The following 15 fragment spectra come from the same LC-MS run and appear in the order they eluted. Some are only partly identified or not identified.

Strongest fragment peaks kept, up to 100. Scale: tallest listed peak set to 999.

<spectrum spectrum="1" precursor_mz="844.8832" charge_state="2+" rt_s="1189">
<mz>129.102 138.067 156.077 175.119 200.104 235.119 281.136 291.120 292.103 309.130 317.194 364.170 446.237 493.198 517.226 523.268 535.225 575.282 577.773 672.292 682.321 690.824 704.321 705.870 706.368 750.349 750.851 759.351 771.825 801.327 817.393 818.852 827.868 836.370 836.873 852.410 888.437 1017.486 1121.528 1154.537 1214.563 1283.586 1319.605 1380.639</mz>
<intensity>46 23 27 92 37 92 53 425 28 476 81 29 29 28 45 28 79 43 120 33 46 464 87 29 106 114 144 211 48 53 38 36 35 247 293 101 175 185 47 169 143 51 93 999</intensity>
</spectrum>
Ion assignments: none
Leading candidate: unknown

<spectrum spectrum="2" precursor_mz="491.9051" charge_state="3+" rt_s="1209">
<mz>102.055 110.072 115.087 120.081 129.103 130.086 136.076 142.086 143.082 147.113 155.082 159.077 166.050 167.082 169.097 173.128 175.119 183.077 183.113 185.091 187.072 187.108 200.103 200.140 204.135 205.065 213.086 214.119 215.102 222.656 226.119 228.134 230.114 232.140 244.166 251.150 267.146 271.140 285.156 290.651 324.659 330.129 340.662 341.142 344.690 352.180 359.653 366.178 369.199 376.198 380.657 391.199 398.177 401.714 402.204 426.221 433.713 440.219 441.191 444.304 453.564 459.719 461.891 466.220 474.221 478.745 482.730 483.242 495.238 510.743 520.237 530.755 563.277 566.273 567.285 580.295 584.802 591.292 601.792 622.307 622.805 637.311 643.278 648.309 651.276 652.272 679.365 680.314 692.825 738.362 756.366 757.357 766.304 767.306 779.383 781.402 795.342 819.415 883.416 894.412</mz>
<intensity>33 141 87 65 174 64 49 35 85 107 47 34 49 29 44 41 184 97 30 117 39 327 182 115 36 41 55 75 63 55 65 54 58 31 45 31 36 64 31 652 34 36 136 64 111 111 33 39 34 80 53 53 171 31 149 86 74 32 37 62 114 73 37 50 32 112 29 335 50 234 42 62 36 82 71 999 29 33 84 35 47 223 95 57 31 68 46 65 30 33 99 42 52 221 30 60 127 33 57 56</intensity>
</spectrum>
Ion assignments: [(580.295, "y6"), (290.651, "y6++"), (483.242, "y5"), (510.743, "y10++"), (175.119, "y1"), (398.177, "b7++"), (110.072, "Imm-H"), (795.342, "b7"), (185.091, "a2"), (453.564, "y13+++"), (478.745, "y10-CH4SO++"), (426.221, "y4"), (567.285, "y11++"), (680.314, "internal-PQIHGM[+15.9949]"), (226.119, "internal-PQ"), (341.142, "b3"), (648.309, "b6"), (883.416, "y9"), (894.412, "b8"), (213.086, "b2"), (466.220, "y5-NH3"), (622.805, "y12-NH3++"), (155.082, "internal-PG"), (679.365, "y7"), (205.065, "internal-GM[+15.9949]"), (441.191, "internal-HGM[+15.9949]V"), (324.659, "b6++"), (369.199, "y3"), (591.292, "b5"), (232.140, "y2"), (251.150, "internal-IH")]
Leading candidate: DPQIHGM[+15.9949]VPGGHGR
Match confidence: secure
Precursor mass error: -0.5 ppm; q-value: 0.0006; Termini: one end was not made by the enzyme

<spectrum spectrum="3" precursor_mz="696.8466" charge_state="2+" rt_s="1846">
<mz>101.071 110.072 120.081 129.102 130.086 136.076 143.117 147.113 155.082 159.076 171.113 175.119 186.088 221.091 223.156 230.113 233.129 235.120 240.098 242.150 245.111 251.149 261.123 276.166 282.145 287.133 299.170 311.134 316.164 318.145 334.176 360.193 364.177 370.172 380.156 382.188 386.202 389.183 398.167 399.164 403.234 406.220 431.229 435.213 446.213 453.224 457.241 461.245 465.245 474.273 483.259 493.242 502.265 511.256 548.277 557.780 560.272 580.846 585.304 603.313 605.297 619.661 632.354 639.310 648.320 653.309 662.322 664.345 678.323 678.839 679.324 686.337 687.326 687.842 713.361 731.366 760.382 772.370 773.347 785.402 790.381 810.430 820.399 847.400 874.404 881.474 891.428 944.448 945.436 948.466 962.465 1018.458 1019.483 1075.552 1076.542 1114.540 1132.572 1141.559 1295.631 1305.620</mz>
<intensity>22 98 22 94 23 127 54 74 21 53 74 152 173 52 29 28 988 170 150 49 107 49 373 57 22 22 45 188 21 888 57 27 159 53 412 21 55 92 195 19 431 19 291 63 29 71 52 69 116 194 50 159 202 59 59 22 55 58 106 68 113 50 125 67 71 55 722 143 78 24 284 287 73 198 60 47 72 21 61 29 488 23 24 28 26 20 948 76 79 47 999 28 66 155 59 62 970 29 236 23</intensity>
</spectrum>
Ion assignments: [(962.465, "y10"), (233.129, "a2"), (1132.572, "y12"), (891.428, "y9"), (318.145, "b3"), (662.322, "y7"), (790.381, "y8"), (403.234, "a4"), (261.123, "b2"), (431.229, "b4"), (1295.631, "y13"), (502.265, "b5"), (687.842, "parent-H2O++"), (474.273, "a5"), (186.088, "internal-QG"), (1075.552, "y11"), (175.119, "y1"), (136.076, "Imm-Y"), (605.297, "y6"), (585.304, "b6-H2O"), (945.436, "y10-NH3"), (944.448, "y10-H2O"), (171.113, "internal-GL"), (648.320, "y13++"), (461.245, "y4"), (603.313, "b6"), (639.310, "y13-H2O++"), (773.347, "y8-NH3"), (713.361, "b7-H2O"), (548.277, "y5"), (334.176, "internal-YGL"), (276.166, "y2"), (143.117, "internal-GL-CO"), (221.091, "internal-YG"), (242.150, "internal-GLA"), (731.366, "b7"), (446.213, "y9++"), (230.113, "internal-TQ"), (874.404, "y9-NH3"), (557.780, "y12-H2O++"), (101.071, "Imm-Q"), (287.133, "internal-TQG"), (772.370, "y8-H2O")]
Leading candidate: PYGLATQGGSGQTR
Match confidence: secure
Precursor mass error: -0.5 ppm; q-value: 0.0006

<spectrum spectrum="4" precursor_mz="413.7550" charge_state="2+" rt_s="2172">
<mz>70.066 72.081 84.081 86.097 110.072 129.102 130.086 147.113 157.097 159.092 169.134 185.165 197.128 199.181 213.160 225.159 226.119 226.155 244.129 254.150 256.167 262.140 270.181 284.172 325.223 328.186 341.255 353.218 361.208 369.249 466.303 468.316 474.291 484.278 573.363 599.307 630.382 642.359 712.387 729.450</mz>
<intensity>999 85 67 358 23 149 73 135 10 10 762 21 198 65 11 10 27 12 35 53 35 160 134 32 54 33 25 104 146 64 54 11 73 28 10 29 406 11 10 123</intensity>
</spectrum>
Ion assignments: [(70.066, "Imm-P"), (169.134, "a2"), (630.382, "y6"), (86.097, "Imm-L/I"), (197.128, "b2"), (262.140, "y2"), (129.102, "y1-H2O"), (361.208, "y3"), (147.113, "y1"), (270.181, "internal-GVI"), (729.450, "y7"), (353.218, "b4"), (72.081, "Imm-V"), (130.086, "y1-NH3"), (474.291, "y4"), (84.081, "Imm-K-NH3"), (369.249, "internal-VGVI"), (466.303, "b5"), (325.223, "a4"), (254.150, "b3"), (256.167, "internal-VGV"), (244.129, "y2-H2O"), (328.186, "internal-IVD"), (185.165, "internal-VI-CO"), (226.155, "a3"), (213.160, "internal-VI"), (573.363, "y5"), (157.097, "internal-VG")]
Leading candidate: PVGVIVDK
Match confidence: secure
Precursor mass error: -0.7 ppm; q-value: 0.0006

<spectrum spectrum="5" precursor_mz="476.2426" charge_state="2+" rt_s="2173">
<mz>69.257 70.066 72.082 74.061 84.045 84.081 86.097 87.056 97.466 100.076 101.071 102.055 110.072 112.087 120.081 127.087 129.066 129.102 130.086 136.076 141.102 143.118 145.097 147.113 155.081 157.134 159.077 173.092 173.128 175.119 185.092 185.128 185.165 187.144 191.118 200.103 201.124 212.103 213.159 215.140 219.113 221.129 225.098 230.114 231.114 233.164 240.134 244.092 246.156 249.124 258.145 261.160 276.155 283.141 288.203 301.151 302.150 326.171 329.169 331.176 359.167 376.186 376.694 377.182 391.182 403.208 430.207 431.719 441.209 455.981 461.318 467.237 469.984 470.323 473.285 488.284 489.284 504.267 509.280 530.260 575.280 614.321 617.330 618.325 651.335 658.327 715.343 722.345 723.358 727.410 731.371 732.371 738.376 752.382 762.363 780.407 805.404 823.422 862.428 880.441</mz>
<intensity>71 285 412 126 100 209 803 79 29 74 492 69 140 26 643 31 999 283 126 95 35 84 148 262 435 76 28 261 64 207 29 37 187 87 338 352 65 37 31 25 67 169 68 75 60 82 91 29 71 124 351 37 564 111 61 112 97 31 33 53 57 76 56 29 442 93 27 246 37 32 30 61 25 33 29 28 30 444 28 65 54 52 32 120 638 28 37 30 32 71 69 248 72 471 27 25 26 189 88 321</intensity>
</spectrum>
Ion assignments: none
Leading candidate: unknown

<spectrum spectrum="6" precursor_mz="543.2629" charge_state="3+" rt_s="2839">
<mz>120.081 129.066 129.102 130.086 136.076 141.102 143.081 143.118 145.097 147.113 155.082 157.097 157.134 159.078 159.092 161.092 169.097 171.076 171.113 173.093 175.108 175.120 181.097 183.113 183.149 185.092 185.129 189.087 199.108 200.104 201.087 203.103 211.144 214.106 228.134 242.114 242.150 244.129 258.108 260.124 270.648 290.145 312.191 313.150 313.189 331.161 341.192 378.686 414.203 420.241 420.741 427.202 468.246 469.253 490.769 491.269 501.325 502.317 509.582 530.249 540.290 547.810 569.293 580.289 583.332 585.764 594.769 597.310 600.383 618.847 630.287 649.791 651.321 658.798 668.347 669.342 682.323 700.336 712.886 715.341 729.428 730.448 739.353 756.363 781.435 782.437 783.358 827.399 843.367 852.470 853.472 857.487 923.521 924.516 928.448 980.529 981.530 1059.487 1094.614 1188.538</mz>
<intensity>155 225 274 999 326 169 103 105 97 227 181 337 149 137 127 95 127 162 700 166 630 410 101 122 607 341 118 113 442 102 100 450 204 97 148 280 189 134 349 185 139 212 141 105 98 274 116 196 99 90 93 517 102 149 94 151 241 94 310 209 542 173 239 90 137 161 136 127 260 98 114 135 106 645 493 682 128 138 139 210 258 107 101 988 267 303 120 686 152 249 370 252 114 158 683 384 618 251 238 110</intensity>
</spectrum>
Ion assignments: [(756.363, "y6"), (171.113, "a2"), (827.399, "y7"), (928.448, "y8"), (658.798, "y12++"), (199.108, "b2"), (175.120, "y1"), (258.108, "internal-GAE"), (509.582, "y14+++"), (1059.487, "y9"), (569.293, "b6"), (290.145, "y2"), (715.341, "y13++"), (530.249, "y9++"), (378.686, "y6++"), (242.150, "internal-IGA"), (585.764, "y10-H2O++"), (312.191, "b3"), (700.336, "b7"), (594.769, "y10++"), (649.791, "y12-H2O++"), (682.323, "b7-H2O"), (630.287, "y11++"), (1188.538, "y10"), (468.246, "internal-PIGAE"), (181.097, "b2-H2O"), (414.203, "y7++")]
Leading candidate: TPIGAEMTAGE[+14.0157]LH[+15.9949]DR
Match confidence: probable
Precursor mass error: -0.2 ppm

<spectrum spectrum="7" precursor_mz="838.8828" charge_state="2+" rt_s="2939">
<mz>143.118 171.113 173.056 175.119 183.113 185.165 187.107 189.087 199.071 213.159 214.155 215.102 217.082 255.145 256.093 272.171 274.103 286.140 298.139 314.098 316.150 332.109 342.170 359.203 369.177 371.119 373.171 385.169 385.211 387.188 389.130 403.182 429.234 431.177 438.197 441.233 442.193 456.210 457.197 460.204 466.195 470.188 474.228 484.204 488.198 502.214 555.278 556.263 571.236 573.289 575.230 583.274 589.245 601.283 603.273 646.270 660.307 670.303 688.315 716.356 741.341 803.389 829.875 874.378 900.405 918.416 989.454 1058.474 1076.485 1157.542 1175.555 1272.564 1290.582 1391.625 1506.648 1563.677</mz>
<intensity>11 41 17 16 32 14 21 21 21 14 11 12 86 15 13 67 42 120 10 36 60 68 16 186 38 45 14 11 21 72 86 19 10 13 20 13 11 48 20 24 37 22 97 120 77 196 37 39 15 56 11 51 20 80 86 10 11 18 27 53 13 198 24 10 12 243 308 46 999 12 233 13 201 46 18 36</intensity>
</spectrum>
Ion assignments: none
Leading candidate: no confident match

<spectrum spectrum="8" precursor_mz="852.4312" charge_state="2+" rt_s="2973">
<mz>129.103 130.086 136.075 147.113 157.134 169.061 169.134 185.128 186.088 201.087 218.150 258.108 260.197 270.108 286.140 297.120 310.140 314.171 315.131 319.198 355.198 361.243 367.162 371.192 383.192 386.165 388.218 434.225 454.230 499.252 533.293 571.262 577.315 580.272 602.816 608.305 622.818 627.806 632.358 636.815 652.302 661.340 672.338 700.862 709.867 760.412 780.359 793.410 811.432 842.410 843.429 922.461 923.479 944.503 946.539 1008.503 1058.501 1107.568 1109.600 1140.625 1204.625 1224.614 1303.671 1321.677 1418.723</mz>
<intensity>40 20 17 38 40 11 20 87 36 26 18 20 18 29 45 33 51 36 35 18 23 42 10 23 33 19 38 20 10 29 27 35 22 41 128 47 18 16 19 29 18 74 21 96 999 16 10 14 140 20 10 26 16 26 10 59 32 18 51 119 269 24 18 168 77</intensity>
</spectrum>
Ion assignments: [(1204.625, "y11"), (602.816, "y11++"), (1140.625, "y11-CH4SO"), (185.128, "b2"), (1008.503, "y9"), (157.134, "a2"), (129.103, "y1-H2O"), (147.113, "y1"), (314.171, "b3"), (315.131, "internal-EGQ"), (297.120, "internal-EGQ-H2O"), (499.252, "b5"), (533.293, "y5"), (944.503, "y9-CH4SO"), (371.192, "b4"), (672.338, "internal-PVTM[+15.9949]QV"), (258.108, "internal-AEG"), (130.086, "y1-NH3"), (434.225, "y4"), (632.358, "y6"), (386.165, "internal-AEGQ"), (218.150, "y2"), (319.198, "y3"), (1107.568, "y10"), (843.429, "parent-NH3++"), (454.230, "y8++")]
Leading candidate: LAEGQPVTM[+15.9949]QVVDTAK at M+1
Match confidence: favoured
Other contenders: LAEGQ[+0.9840]PVTM[+15.9949]QVVDTAK, outside chance

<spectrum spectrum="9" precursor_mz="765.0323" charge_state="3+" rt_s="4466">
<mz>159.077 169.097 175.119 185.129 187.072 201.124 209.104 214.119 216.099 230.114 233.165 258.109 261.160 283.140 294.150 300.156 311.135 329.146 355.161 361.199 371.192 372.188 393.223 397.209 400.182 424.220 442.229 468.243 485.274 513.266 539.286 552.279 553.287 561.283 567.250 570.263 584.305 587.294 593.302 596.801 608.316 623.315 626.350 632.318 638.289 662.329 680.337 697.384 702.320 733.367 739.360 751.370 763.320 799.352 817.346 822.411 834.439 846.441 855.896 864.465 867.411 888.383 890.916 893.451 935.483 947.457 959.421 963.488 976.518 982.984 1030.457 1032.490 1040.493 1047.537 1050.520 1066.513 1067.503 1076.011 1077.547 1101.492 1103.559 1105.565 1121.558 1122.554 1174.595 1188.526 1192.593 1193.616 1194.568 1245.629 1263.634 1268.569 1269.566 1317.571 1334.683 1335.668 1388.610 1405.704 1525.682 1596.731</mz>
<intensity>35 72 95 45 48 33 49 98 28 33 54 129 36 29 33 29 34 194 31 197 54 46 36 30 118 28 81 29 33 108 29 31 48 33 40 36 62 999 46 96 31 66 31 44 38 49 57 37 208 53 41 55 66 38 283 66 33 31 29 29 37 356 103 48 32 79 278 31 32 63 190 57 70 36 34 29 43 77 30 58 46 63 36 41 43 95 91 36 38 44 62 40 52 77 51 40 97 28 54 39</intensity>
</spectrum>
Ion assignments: none
Leading candidate: no peptide assigned

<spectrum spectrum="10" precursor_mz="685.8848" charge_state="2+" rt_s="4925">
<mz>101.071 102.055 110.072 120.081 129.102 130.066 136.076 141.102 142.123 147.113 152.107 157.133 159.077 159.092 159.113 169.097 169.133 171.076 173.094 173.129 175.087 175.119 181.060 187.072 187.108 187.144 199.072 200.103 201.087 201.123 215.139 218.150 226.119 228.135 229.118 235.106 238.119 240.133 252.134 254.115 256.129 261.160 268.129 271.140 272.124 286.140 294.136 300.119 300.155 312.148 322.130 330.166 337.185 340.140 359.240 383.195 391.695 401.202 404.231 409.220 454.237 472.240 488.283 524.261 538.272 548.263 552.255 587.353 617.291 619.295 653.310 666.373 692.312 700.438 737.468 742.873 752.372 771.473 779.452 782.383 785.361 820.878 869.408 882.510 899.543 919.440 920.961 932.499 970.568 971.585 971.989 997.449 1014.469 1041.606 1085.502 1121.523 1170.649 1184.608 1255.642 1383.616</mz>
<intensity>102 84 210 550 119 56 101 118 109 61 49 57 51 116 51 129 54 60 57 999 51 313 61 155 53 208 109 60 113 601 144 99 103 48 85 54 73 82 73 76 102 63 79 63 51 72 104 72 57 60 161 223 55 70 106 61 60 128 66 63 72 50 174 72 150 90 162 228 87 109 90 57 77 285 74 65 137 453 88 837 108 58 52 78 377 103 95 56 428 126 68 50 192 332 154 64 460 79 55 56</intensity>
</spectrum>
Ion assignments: none
Leading candidate: unassigned

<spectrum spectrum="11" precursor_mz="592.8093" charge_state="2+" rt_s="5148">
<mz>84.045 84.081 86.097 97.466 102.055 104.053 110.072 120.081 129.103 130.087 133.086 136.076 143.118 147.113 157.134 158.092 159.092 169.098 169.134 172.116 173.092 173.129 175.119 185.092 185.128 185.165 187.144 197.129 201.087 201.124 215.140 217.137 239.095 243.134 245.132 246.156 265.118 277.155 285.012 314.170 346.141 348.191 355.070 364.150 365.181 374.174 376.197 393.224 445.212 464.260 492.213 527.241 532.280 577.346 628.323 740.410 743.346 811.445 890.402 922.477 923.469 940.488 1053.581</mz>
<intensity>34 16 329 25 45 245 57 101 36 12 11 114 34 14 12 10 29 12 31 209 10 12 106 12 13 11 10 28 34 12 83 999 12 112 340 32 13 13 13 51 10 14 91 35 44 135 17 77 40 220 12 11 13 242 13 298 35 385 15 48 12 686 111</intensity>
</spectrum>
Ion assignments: none
Leading candidate: no peptide assigned

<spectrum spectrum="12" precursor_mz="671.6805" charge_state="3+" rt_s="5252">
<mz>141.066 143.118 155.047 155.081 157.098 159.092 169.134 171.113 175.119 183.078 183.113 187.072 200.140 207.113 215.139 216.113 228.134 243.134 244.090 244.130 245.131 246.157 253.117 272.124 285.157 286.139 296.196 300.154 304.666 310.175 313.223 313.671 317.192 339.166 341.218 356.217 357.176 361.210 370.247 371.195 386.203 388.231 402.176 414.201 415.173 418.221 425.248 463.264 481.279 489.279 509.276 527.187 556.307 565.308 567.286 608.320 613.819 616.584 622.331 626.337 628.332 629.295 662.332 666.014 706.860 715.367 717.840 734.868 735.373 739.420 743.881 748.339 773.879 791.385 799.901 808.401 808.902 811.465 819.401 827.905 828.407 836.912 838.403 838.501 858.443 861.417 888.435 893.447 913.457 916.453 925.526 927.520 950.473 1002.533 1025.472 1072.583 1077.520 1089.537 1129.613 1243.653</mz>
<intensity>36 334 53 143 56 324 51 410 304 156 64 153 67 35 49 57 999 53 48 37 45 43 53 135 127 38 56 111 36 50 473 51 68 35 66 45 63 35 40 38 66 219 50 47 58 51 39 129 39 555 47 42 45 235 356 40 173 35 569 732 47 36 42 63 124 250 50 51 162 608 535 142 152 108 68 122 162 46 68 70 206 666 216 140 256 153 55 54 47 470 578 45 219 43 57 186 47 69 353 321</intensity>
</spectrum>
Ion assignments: none
Leading candidate: no confident match

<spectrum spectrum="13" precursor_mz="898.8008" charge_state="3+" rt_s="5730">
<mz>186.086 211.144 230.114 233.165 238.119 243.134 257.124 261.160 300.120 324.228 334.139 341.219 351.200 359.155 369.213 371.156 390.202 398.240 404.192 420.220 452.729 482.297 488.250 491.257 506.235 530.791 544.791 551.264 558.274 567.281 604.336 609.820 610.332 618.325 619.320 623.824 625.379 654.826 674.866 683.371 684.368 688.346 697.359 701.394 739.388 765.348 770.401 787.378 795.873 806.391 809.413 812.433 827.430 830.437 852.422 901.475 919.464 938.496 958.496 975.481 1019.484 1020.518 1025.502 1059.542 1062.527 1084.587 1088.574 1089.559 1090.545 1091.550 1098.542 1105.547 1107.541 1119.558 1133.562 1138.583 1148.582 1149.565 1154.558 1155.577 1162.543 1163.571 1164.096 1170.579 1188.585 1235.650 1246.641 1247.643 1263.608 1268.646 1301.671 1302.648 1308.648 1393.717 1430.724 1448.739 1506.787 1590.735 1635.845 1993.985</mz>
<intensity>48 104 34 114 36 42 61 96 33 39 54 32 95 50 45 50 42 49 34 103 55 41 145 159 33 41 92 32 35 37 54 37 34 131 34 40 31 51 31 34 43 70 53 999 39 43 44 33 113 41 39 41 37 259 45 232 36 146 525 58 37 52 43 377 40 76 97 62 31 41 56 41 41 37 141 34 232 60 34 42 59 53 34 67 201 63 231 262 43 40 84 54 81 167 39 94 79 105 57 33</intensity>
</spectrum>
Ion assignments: [(701.394, "y7"), (958.496, "y10"), (1059.542, "y11"), (1247.643, "b12 iso1"), (830.437, "y8"), (901.475, "y9"), (1246.641, "b12"), (1188.585, "y12"), (1393.717, "b13"), (491.257, "y5"), (1133.562, "b11"), (233.165, "internal-IF-CO"), (211.144, "internal-PL"), (420.220, "y4"), (261.160, "internal-IF"), (351.200, "y7++"), (1448.739, "y14"), (1301.671, "y13"), (1506.787, "b14"), (1170.579, "y12-H2O"), (1635.845, "b15"), (604.336, "y6"), (697.359, "b13++"), (359.155, "internal-ETGA"), (369.213, "b4"), (684.368, "y7-NH3"), (390.202, "internal-FLE"), (243.134, "internal-LE"), (482.297, "b5"), (812.433, "y8-H2O"), (1062.527, "b10"), (623.824, "b12++"), (1268.646, "y24++"), (809.413, "b15-H2O++"), (1430.724, "y14-H2O"), (324.228, "internal-PLL"), (567.281, "b11++"), (238.119, "b3-H2O"), (558.274, "b11-H2O++"), (230.114, "internal-TGA"), (1993.985, "b19"), (341.219, "a4")]
Leading candidate: GTPLLQEADHAIFLETGAEPIAGSTR
Match confidence: probable
Precursor mass error: +5.4 ppm; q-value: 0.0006

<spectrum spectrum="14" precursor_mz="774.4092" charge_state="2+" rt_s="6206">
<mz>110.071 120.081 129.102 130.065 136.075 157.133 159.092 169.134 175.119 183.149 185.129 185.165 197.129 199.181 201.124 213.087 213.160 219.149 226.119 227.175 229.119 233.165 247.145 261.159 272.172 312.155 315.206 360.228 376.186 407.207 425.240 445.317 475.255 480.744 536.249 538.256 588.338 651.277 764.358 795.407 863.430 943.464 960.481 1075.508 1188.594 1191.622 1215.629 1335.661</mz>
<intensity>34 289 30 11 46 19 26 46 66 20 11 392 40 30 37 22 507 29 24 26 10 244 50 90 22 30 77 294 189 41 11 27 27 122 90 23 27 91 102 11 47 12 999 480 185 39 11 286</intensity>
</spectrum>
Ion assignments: none
Leading candidate: no peptide assigned

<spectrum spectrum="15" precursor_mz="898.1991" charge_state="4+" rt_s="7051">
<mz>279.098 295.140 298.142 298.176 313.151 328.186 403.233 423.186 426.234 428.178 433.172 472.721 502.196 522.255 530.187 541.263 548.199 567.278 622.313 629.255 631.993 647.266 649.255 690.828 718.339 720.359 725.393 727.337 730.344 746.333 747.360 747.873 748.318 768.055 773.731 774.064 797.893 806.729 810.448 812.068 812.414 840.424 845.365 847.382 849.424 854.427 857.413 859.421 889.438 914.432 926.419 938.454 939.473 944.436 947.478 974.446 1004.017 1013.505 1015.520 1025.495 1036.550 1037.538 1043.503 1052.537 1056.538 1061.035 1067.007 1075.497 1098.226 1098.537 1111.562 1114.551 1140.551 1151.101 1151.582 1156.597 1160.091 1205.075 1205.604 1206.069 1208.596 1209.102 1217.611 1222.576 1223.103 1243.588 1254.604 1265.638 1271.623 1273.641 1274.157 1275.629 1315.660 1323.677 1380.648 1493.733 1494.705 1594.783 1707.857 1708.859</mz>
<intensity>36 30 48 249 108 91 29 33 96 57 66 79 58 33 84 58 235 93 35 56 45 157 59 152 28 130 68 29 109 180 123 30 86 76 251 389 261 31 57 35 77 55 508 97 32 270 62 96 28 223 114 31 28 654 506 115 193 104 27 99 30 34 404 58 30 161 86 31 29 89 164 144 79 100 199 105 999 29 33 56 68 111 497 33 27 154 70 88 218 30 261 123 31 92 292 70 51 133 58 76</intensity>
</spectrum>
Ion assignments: [(1160.091, "y20++"), (944.436, "b9"), (845.365, "b8"), (947.478, "y16++"), (1217.611, "y21++"), (1043.503, "b10"), (774.064, "y20+++ iso1"), (1380.648, "y12"), (854.427, "y15++"), (1274.157, "y22++"), (797.893, "y14++"), (773.731, "y20+++"), (298.176, "b3"), (548.199, "internal-PGDYD"), (914.432, "y8"), (1271.623, "b12"), (1151.582, "y20-NH3++"), (1004.017, "y17++"), (1111.562, "y19++"), (1061.035, "y18++"), (647.266, "internal-PGDYDV"), (1243.588, "y11"), (690.828, "y12++"), (1114.551, "y10"), (1594.783, "y14"), (720.359, "y6"), (747.360, "y13++"), (926.419, "b9-H2O"), (1209.102, "y21-NH3++"), (730.344, "b7"), (313.151, "internal-PTN"), (1156.597, "b11"), (1013.505, "y9"), (1151.101, "y20-H2O++"), (1025.495, "b10-H2O"), (426.234, "internal-PTNL"), (567.278, "b6"), (1323.677, "y23++"), (328.186, "internal-VID"), (1265.638, "y22-NH3++"), (1708.859, "y15 iso1"), (1493.733, "y13"), (1208.596, "y21-H2O++"), (433.172, "internal-PGDY"), (857.413, "y7"), (1707.857, "y15"), (1052.537, "y18-NH3++"), (428.178, "internal-DPTN"), (631.993, "y16+++"), (279.098, "internal-DY"), (812.068, "y21+++"), (295.140, "internal-PTN-H2O"), (1098.226, "y29+++"), (403.233, "y3")]
Leading candidate: PVTPGDYDVVIDPTNLWLTIHETVGHSTELDR
Match confidence: secure
Precursor mass error: -1.8 ppm; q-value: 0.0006

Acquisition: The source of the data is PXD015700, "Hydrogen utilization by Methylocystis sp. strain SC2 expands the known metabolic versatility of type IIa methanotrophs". This sample is of Methylocystis hydrogenophila origin. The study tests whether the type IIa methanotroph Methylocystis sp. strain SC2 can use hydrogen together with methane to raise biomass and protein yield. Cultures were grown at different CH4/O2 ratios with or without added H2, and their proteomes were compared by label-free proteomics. Sample details: strain: SC2; material: cells. The peptides result from digestion with trypsin. Data were collected on Q Exactive.